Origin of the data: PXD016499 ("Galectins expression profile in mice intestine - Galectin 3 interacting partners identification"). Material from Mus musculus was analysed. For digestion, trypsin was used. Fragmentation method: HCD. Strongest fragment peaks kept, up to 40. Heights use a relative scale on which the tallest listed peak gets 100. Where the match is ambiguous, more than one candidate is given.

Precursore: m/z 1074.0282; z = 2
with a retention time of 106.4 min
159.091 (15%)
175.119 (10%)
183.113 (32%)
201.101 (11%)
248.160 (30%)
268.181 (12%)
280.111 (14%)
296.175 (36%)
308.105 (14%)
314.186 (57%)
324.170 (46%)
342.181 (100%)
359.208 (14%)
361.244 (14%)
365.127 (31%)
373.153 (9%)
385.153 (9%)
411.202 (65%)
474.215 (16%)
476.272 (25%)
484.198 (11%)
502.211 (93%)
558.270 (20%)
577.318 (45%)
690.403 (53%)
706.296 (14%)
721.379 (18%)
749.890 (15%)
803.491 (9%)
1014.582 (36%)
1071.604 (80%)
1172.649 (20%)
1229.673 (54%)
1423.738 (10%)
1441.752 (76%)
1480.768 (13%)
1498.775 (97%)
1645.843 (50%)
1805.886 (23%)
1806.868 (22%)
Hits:
  (+42.01)-IWC(+57.02)FGPDGTGPNILTDITK - 0.75
  something else - 0.25
Peak identities:
mz,ion
342.18,b2
1498.78,y15
502.21,b3
1071.60,y10
1441.75,y14
314.19,a2
1229.67,y12
690.40,y6
1645.84,y16
324.17,b2-18
577.32,y5
1014.58,y9
365.13,int C(+57.02)FG
248.16,y2
476.27,y4
1805.89,y17
1172.65,y11
721.38,y14^2+
474.22,a3
159.09,immonium W
749.89,y15^2+
361.24,y3
706.30,b5
308.11,int C(+57.02)F
280.11,int C(+57.02)F-28
1480.77,y15-18
484.20,b3-18
1423.74,y14-18
803.49,y7